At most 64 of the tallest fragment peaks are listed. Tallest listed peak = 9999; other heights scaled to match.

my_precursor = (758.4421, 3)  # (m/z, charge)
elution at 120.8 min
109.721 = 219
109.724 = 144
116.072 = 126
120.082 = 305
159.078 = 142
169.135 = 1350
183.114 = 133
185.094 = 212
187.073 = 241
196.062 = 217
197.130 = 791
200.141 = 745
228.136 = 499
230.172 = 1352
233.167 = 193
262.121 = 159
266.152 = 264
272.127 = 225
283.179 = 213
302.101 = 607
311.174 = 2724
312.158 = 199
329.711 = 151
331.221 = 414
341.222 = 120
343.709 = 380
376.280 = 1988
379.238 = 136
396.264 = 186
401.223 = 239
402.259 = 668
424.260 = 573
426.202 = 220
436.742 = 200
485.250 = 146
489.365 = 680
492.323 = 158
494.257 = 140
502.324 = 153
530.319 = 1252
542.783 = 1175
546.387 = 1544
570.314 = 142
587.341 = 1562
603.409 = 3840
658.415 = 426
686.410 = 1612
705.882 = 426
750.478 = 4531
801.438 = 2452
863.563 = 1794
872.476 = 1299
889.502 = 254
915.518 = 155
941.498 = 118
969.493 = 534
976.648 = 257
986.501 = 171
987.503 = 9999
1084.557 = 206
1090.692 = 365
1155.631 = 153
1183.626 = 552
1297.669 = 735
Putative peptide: [TMT6plex]-TAQGVDADPVNIIFGGLK[TMT6plex]
Posterior probability: 99%
Alternative assignments: none
Elemental formula: C97[13C]8H171N23[15N]2O30
Error: +9.3 ppm
Cleavages seen: 17 of 17
Fragment annotation:
mz,ion
376.280,y1
489.365,y2
546.387,y3
603.409,y4
750.478,y5
863.563,y6
976.648,y7
1090.692,y8
331.221,b1
402.259,b2
530.319,b3
587.341,b4
686.410,b5
801.438,b6
872.476,b7
987.503,b8
1084.557,b9
1183.626,b10
1297.669,b11
570.314,b4-NH3
969.493,b8-H2O
502.324,a3
658.415,a5
1155.631,a10
159.078,DA-CO internal
169.135,PV-CO internal
187.073,DA internal
197.130,PV internal
200.141,NI-CO internal
228.136,NI internal
262.121,FGG internal
272.127,GVD internal
302.101,DAD internal
311.174,PVN internal
312.158,DPV internal
341.222,NII internal
424.260,PVNI internal
426.202,DPVN internal
120.082,imm. F
230.172,intact tag

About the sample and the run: The sample was sourced from Desulfitobacterium hafniense DCB-2. Conditions of this sample: strain: DCB-2; material: cells; extract: OFF-Gel peptide fraction; fraction: 01. The peptides result from digestion with trypsin. The measurements used Orbitrap Fusion Lumos as the mass spectrometer and HCD for fragmentation.